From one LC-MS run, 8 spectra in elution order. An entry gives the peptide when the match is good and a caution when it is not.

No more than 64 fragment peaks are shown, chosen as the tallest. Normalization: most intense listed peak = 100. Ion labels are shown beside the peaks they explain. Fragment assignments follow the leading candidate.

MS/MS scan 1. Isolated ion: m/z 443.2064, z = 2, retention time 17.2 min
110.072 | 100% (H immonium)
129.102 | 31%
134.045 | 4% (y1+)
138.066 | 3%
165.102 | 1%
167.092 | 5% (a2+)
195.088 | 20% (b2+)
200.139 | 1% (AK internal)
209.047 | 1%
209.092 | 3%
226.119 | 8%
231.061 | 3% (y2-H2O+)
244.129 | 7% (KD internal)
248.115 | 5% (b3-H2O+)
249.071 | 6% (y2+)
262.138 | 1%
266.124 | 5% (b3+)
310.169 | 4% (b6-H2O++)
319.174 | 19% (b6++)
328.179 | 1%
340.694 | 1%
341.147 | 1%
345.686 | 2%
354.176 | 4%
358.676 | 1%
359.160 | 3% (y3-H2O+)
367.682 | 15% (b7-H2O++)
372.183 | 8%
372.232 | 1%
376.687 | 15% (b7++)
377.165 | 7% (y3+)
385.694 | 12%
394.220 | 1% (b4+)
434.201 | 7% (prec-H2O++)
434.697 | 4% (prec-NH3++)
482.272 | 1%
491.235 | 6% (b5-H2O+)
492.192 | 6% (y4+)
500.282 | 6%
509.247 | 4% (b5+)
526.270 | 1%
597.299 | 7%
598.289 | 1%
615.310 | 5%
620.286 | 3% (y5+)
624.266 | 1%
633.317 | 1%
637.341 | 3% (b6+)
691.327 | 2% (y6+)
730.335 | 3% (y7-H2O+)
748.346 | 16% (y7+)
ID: HGAKDKDD
Est. probability: 99%
Runners-up: -
Molecular formula: C35H56N12O15
Precursor neutral mass: 884.398 Da

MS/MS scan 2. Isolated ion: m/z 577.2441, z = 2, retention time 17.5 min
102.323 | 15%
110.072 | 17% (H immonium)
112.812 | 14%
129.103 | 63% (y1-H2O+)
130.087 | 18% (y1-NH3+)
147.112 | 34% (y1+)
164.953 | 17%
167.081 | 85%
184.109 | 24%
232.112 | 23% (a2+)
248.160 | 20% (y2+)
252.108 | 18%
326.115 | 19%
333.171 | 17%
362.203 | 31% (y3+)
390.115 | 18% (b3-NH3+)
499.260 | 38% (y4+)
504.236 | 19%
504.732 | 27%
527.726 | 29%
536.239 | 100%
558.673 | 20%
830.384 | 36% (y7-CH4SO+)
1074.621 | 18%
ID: QMM[Oxidation]TM[Oxidation]HNTK
Est. probability: 65%
Runners-up: QM[Oxidation]MTM[Oxidation]HNTK (20%); QM[Oxidation]M[Oxidation]TMHNTK (10%)
Localization is not certain.
Taxon: Homo sapiens
Precursor neutral mass: 1152.474 Da

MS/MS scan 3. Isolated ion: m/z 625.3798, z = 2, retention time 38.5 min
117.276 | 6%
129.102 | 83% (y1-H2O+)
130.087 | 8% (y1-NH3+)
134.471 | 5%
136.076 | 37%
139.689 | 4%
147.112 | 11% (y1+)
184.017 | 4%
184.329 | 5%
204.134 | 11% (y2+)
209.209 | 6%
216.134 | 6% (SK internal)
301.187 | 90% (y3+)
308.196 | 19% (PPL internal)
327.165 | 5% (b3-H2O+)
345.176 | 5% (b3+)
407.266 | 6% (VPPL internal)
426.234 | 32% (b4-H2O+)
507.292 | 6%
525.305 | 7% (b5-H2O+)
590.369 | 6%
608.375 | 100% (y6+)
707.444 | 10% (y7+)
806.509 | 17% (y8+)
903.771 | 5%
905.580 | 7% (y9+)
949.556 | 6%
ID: ESKVVVPPLPGK
Est. probability: 99%
Runners-up: -
Molecular formula: C58H100N14O16
Taxon: Homo sapiens
Precursor neutral mass: 1248.745 Da

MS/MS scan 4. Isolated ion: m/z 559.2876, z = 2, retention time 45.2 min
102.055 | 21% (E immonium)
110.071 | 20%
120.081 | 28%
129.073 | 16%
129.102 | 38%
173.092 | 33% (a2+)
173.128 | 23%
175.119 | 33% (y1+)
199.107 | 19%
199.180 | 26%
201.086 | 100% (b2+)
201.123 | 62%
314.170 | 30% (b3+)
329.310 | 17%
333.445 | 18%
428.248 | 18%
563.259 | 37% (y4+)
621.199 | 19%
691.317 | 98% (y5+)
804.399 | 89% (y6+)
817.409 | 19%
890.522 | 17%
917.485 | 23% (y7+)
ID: AELLQDIC[Carbamidomethyl]R
Est. probability: 99%
Runners-up: -
Molecular formula: C46H80N14O16S
Taxon: Homo sapiens
Precursor neutral mass: 1116.561 Da

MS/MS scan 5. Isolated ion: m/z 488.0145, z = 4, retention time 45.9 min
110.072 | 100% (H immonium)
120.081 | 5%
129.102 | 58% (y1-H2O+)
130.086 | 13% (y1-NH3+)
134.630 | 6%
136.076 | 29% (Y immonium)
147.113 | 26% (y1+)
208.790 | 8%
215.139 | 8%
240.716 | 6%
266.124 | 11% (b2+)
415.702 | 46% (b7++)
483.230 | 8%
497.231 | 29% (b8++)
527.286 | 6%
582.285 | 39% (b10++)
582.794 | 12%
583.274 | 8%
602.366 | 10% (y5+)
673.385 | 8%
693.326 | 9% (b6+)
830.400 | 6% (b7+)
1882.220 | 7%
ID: HQAQIDHYLGLANKNVK
Est. probability: 90%
Runners-up: -
Molecular formula: C86H137N27O25
Taxon: Homo sapiens
Precursor neutral mass: 1948.029 Da

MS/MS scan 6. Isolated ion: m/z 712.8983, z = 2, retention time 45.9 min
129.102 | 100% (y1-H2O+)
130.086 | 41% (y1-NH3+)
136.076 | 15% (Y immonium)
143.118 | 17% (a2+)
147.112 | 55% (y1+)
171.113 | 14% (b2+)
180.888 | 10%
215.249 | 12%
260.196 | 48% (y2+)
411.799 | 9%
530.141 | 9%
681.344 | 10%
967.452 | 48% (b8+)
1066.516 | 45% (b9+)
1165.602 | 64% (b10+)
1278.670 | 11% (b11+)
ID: AVQSFRYDVVLK
Est. probability: 90%
Runners-up: -
Molecular formula: C66H105N17O18
Taxon: Homo sapiens
Precursor neutral mass: 1423.782 Da

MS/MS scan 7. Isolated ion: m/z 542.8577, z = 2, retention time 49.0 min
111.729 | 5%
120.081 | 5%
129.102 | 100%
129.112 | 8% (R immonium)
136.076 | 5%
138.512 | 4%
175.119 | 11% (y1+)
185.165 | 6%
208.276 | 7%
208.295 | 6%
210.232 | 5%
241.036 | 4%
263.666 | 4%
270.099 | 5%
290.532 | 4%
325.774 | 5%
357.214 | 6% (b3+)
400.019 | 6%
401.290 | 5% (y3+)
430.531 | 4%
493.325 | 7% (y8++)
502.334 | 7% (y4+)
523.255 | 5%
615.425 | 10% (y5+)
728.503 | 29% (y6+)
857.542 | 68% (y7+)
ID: VKELLTLIR
Est. probability: 99%
Runners-up: -
Molecular formula: C50H93N13O13
Taxon: Homo sapiens
Precursor neutral mass: 1083.701 Da

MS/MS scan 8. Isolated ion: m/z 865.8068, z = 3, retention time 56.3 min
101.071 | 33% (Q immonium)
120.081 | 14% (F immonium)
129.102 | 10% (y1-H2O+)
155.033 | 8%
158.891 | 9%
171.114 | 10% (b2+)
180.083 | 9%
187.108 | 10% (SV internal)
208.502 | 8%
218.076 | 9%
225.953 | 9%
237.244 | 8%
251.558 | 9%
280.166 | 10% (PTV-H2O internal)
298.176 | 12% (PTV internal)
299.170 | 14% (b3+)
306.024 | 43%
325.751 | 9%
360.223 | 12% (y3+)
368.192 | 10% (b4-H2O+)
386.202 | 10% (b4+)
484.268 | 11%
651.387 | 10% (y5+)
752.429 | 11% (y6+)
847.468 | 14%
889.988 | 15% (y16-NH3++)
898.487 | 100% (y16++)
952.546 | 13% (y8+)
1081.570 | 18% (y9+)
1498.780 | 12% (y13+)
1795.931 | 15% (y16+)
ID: LGQSVTTIPTVGFNVETVTYKNVK
Est. probability: 90%
Runners-up: -
Molecular formula: C117H191N29O37
Taxon: Homo sapiens
Precursor neutral mass: 2594.399 Da

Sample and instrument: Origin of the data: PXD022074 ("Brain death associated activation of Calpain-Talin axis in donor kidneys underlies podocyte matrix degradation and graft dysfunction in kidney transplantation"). Sampled organism(s): Homo sapiens. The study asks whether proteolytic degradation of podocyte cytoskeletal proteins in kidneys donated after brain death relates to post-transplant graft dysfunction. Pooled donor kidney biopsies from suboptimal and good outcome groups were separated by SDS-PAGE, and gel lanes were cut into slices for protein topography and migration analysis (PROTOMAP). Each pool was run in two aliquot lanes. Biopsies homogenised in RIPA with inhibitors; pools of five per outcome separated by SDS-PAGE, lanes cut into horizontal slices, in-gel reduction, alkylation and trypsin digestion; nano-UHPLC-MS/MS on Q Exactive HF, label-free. Protease used: trypsin. Recorded on Q Exactive HF.